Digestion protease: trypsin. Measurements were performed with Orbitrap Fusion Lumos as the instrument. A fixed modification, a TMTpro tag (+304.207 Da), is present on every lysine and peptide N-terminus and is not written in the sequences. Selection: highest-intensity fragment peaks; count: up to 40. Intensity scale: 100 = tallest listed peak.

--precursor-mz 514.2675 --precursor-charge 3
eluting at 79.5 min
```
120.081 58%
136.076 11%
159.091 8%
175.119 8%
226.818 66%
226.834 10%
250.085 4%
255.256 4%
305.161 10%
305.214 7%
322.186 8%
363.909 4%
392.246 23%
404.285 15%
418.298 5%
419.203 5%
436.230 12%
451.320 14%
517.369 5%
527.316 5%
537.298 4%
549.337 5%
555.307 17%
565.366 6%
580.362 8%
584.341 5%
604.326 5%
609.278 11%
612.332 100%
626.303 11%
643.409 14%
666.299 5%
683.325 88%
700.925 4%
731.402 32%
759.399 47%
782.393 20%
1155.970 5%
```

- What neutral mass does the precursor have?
  First m/z − 1.00728, then × 3: 1539.781 Da.

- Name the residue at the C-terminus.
  It is arginine (R).

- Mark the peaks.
  120.081 (imm. F); 136.076 (imm. Y); 159.091 (imm. W); 175.119 (y1+); 305.161 (y2-NH3+); 305.214 (whole tag); 322.186 (y2+); 392.246 (b1+); 419.203 (y3-NH3+); 436.230 (y3+); 527.316 (a2+); 537.298 (b2-H2O+); 555.307 (b2+); 584.341 (a3+); 609.278 (y4-NH3+); 612.332 (b3+); 626.303 (y4+); 666.299 (y5-NH3+); 683.325 (y5+); 731.402 (a4+); 759.399 (b4+); 782.393 (y6+)

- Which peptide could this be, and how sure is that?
  SYGFVGW[Trp->Kynurenin]NFR
Est. probability: 90%

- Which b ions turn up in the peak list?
  b1, b2, b3 and b4.